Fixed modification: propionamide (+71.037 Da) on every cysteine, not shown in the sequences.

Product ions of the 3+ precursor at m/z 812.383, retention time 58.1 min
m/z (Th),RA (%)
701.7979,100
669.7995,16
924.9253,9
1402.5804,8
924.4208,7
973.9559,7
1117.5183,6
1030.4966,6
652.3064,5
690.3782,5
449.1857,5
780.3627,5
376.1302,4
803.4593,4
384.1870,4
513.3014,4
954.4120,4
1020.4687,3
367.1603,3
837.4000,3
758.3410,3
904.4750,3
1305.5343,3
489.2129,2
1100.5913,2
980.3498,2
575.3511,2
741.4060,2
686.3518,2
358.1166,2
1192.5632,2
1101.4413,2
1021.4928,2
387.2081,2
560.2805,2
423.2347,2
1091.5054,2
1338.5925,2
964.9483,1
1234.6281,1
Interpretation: NSCIVCNMGHSNTEIDVTSLR 0.99
Mods: only the fixed ones; Intensity explained: 30%; Backbone bonds with an ion: 11 of 20; Precursor neutral mass: 2434.127 Da
What each peak is:
358.1166: b3-18
376.1302: b3
387.2081: int CIV
489.2129: b4
575.3511: y5
686.3518: y12^2+
690.3782: y6
803.4593: y7
837.4000: y15^2+
924.4208: y16^2+
924.9253: y16^2+ isotope
964.9483: y17-18^2+
973.9559: y17^2+
1021.4928: y18-18^2+
1030.4966: y18^2+
1117.5183: y19^2+
1234.6281: y11
1402.5804: b12

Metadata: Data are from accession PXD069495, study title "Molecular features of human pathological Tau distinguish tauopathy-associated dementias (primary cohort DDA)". Derived from Homo sapiens. Sample conditions: material: cerebral cortex; clinical group: chronic traumatic encephalopathy; extract: sarkosyl-insoluble fraction. Cleaved with trypsin. The mass spectrometer used for acquisition was timsTOF Pro.